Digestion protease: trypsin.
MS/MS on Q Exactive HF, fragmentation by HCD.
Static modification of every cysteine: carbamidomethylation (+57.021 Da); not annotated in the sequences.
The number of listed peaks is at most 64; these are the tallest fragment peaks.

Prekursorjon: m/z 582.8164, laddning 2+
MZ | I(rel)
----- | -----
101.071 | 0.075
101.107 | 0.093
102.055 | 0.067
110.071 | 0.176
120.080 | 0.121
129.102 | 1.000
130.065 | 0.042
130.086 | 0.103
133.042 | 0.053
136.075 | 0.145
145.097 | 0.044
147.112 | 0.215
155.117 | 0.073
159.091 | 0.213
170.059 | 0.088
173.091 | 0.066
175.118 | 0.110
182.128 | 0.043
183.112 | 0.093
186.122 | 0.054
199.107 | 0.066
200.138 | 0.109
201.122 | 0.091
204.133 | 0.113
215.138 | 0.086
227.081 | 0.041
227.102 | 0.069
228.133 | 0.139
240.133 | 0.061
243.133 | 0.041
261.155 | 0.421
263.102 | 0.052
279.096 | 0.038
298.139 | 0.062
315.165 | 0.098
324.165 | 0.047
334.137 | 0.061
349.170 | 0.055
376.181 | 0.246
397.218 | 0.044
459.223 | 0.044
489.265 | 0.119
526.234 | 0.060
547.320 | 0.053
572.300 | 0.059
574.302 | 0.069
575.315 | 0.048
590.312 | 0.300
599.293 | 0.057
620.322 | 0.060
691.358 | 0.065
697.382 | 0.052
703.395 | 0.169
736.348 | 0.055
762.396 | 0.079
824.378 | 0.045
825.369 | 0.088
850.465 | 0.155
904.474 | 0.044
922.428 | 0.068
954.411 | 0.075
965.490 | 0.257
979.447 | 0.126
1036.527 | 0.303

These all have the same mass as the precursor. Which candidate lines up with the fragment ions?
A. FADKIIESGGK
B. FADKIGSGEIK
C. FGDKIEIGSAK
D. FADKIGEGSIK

(A)

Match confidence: almost certain, 98%
Ion assignments:
ion	m/z
Imm-K	101.107
Imm-E	102.055
Imm-F	120.080
y1-H2O	129.102
y1-NH3	130.086
y1	147.112
y2-H2O	186.122
y2	204.133
y3	261.155
internal-ADK	315.165
b3	334.137
y5-H2O	459.223
a5	547.320
y6-H2O	572.300
prec-NH3 2+	574.302
b5	575.315
y6	590.312
y7	703.395
b8	904.474